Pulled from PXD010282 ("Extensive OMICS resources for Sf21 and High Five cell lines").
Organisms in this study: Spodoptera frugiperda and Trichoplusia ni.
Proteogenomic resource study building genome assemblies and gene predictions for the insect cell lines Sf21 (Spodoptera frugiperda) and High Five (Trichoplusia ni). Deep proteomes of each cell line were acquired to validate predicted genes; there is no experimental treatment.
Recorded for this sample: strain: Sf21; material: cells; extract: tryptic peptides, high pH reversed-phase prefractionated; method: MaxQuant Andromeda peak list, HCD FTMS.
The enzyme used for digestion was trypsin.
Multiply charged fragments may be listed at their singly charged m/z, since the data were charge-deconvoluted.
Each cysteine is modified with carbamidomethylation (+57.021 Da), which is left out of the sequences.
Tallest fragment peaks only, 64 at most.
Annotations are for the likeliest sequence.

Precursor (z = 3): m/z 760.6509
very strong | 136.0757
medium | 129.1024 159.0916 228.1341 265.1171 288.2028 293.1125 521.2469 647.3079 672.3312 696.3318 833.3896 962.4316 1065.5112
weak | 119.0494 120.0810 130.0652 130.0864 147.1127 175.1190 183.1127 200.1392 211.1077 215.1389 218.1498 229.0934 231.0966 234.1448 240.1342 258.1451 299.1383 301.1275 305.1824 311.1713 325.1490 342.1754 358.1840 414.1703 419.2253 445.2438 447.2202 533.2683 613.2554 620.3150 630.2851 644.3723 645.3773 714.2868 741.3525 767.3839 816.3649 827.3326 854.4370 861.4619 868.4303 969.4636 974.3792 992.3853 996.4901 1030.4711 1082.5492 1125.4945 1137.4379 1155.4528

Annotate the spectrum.
147.11 [y1 +K]; 234.14 [y2 +S]; 305.18 [y3 +A]; 419.23 [y4 +N]; 533.27 [y5 +N]; 647.31 [y6 +N]; 833.39 [y7 +W]; 962.43 [y8 +E]; 1125.49 [y9 +Y]; 258.15 [b2 +EK]; 992.39 [b8]; 1155.45 [b9 +Y]; 129.10 [y1-H2O]; 130.09 [y1-NH3]; 630.29 [y6-NH3]; 816.36 [y7-NH3]; 240.13 [b2-H2O]; 714.29 [b6-H2O]; 974.38 [b8-H2O]; 1137.44 [b9-H2O]; 229.09 [int NN]; 231.10 [int TE]; 265.12 [int EY-CO]; 293.11 [int EY]; 301.13 [int WN]; 414.17 [int NNNA]; 136.08 [immonium Y]; 159.09 [immonium W]

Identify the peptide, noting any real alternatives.
EKTEEDMEYYEWNNNASK (prob. 0.99)

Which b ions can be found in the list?
b2, b8 and b9.

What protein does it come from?
28S ribosomal protein S35, mitochondrial (LOC118280971, A0A9R0DJR8, Spodoptera frugiperda), residues 255 to 272; number of other genes with the same peptide: 1.

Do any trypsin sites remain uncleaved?
1: after K2.

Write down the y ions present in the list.
y1, y2, y3, y4, y5, y6, y7, y8 and y9.